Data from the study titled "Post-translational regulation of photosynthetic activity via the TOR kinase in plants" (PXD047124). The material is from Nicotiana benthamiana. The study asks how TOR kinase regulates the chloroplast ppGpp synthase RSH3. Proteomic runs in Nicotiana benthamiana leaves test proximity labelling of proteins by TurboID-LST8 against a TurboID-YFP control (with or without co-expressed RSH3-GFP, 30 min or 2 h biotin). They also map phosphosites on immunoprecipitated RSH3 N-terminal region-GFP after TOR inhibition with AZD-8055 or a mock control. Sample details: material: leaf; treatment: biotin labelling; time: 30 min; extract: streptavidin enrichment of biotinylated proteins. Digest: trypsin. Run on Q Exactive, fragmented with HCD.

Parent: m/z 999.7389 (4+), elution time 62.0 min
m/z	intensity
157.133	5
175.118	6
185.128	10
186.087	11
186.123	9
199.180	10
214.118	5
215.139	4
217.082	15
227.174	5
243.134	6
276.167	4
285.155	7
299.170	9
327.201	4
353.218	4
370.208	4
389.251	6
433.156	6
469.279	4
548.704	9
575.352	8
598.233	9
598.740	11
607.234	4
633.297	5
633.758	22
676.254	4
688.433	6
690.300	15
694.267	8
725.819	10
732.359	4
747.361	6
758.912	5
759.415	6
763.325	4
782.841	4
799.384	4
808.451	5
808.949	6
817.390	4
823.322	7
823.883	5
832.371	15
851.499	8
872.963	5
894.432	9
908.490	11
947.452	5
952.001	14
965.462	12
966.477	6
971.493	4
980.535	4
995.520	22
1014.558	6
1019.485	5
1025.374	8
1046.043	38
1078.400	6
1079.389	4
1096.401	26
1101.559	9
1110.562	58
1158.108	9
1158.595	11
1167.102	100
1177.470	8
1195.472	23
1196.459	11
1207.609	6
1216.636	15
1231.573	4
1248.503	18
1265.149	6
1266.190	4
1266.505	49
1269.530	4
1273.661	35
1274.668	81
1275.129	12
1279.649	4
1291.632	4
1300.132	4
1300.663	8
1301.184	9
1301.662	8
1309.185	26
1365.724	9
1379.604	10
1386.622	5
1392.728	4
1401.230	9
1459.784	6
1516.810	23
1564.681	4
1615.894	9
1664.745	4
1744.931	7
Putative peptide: TDSEGGFESDAVAIANVLETSSAEVGGKPYYYLSVLTR (99%)
Modified residues: none
Theoretical neutral mass: 3994.9324 Da
Precursor mass error: -1.5 ppm
Matched intensity: 75%
Residues the ladder does not order: T1-D2, S3-E4, G5-F7, S9-D10, G27-K28, P29-Y30, S34-V35
Assigned peaks: internal-AI-CO at 157.133 | y1 at 175.118 | internal-AI at 185.128 | internal-AN at 186.087 | y3-H2O²⁺ at 186.123 | internal-NV at 214.118 | internal-LT at 215.139 | b2 at 217.082 | internal-LE at 243.134 | y2 at 276.167 | internal-ANV at 285.155 | internal-IAN at 299.170 | internal-NVL at 327.201 | internal-AIAN at 370.208 | y3 at 389.251 | b4 at 433.156 | y5 at 575.352 | b7-H2O at 676.254 | y6 at 688.433 | b7 at 694.267 | y13²⁺ at 758.912 | y13²⁺+i at 759.415 | y14²⁺ at 808.451 | y14²⁺+i at 808.949 | b8 at 823.322 | y7 at 851.499 | y15²⁺ at 872.963 | y16²⁺ at 908.490 | y17²⁺ at 952.001 | y18²⁺ at 995.520 | y8 at 1014.558 | b10 at 1025.374 | y19²⁺ at 1046.043 | b11-H2O at 1078.400 | b11 at 1096.401 | y31³⁺ at 1101.559 | y20²⁺ at 1110.562 | y21-H2O²⁺ at 1158.108 | y21-NH3²⁺ at 1158.595 | y21²⁺ at 1167.102 | b12-H2O at 1177.470 | b12 at 1195.472 | y22²⁺ at 1216.636 | b13-H2O at 1248.503 | y23-NH3²⁺ at 1265.149 | b13 at 1266.505 | y23²⁺ at 1273.661 | y10 at 1274.668 | y24-NH3²⁺ at 1300.663 | y24²⁺ at 1309.185 | y25²⁺ at 1365.724 | b14 at 1379.604 | y26-NH3²⁺ at 1392.728 | y26²⁺ at 1401.230 | y12 at 1459.784 | y13 at 1516.810 | b16 at 1564.681 | y14 at 1615.894 | y15 at 1744.931